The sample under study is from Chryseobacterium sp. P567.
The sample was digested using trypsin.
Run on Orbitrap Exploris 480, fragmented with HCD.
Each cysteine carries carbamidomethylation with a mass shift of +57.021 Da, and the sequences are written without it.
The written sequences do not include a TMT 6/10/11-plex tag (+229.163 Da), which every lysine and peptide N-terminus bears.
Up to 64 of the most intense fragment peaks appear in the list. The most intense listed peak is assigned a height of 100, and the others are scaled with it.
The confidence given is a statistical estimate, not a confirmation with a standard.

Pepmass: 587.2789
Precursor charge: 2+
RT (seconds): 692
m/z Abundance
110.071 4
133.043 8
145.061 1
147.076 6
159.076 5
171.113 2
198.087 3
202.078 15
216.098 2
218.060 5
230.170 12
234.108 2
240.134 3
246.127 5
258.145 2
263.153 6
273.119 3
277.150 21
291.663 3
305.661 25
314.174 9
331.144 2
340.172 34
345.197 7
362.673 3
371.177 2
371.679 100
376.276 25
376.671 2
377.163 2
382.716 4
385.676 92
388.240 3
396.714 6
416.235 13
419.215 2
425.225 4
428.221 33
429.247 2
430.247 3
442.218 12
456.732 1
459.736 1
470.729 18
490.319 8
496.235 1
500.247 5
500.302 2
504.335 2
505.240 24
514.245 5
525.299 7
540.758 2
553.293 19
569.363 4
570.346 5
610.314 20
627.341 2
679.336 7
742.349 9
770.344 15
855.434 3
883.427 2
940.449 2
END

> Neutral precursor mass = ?
1172.543 Da [(m/z − 1.00728) × 2].

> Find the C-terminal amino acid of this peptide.
That is glycine (G).

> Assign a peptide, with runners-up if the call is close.
DAHGCIGSAG
Confidence: high

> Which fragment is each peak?
110.071: immonium H, 133.043: immonium C(cam), 147.076: y2+, 216.098: y3-H2O+, 230.170: cleaved tag, 234.108: y3+, 240.134: int. IGS-H2O, 258.145: int. IGS, 273.119: y4-H2O+, 331.144: int. GCI, 345.197: b1+, 376.671: b5-H2O++, 385.676: b5++, 388.240: a2+, 416.235: b2+, 442.218: b6++, 470.729: b7++, 505.240: b8-H2O++, 514.245: b8++, 525.299: a3+, 540.758: b9-H2O++, 553.293: b3+, 610.314: b4+, 742.349: a5+, 770.344: b5+, 855.434: a6+, 883.427: b6+, 940.449: b7+

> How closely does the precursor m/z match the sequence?
Theoretical m/z = 587.2796, thus error = -1.2 ppm.